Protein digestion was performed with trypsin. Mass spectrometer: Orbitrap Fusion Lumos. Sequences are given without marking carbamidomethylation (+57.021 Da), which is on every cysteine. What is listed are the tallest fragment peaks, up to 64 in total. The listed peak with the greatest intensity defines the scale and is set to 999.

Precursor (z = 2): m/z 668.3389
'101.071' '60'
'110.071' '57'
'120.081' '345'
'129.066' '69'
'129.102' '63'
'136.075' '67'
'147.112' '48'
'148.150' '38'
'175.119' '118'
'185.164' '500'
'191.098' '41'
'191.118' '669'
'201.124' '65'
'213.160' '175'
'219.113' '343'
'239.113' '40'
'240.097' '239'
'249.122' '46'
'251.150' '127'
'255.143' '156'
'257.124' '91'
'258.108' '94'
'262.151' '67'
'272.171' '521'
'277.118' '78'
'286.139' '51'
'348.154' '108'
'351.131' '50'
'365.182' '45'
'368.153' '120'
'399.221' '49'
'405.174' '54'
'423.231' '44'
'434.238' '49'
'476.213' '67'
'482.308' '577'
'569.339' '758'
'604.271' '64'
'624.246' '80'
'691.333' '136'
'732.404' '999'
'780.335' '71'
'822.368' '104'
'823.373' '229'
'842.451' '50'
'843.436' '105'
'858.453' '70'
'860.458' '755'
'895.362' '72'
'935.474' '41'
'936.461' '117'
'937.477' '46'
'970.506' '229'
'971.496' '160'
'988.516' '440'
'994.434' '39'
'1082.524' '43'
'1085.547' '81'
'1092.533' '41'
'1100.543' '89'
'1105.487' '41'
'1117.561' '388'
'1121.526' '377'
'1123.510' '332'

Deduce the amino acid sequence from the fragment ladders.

Converting the precursor at m/z 668.3389 (2+) to neutral mass gives 1334.663 Da.

From the C-terminus, the y series, with water plus one proton (19.018) as its origin:
y1 175.119: +156.101 = R
y2 272.171: +97.052 = P
y4 482.308: +210.137 = a gap that fits L/I + P (order open)
y5 569.339: +87.031 = S
y6 732.404: +163.065 = Y
y7 860.458: +128.054 = Q
y8 988.516: +128.058 = Q
y9 1117.561: +129.045 = E
Going from the last y ion to the whole peptide (MH+): 218.11 = a gap that fits A + F (order open)

b series read N-terminus first; origin at a proton (1.007):
b2 219.113: +218.106 = a gap that fits A + F (order open)
b3 348.154: +129.041 = E
b4 476.213: +128.059 = Q
b5 604.271: +128.058 = Q

The steps fix (218.106 Da)EQQYS(210.137 Da)PR, where a mass stands for residues that they leave open.

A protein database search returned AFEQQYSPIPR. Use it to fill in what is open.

218.106 = AF (calculated 218.106)
210.137 = PI (calculated 210.137)
The peptide's calculated mass is 1334.662 Da.

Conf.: 0.99
Assignments: {"732.40": "y6", "569.34": "y5", "860.46": "y7", "191.12": "a2", "482.31": "y4", "272.17": "y2", "988.52": "y8", "1117.56": "y9", "120.08": "Imm-F", "219.11": "b2", "240.10": "internal EQ-H2O", "970.51": "y8-H2O", "971.50": "y8-NH3", "255.14": "y2-NH3", "175.12": "y1", "348.15": "b3", "843.44": "y7-NH3", "258.11": "internal EQ", "257.12": "internal QQ", "1100.54": "y9-NH3", "277.12": "internal FE", "136.08": "Imm-Y", "476.21": "b4", "604.27": "b5", "101.07": "Imm-Q", "405.17": "internal FEQ", "842.45": "y7-H2O", "249.12": "internal FE-CO"}